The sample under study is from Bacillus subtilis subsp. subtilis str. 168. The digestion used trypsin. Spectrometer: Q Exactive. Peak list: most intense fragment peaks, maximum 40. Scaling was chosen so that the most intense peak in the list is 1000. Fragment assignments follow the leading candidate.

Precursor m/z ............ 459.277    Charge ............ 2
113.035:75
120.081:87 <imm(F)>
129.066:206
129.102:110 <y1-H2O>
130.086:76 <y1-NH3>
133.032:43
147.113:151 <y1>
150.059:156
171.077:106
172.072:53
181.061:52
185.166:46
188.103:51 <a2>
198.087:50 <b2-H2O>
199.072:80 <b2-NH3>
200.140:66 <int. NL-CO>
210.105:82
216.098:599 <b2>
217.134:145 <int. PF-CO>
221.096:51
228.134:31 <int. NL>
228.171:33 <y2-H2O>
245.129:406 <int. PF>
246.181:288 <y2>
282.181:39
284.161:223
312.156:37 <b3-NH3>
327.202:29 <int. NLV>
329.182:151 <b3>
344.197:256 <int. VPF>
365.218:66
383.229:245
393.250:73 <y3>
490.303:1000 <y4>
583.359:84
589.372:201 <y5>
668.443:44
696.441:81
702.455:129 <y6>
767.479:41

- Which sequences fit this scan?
  TNLVPFVK
How sure: 99%

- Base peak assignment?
  You are looking at y4 at m/z 490.303, which corresponds to the last 4 residues (PFVK), charge 1+.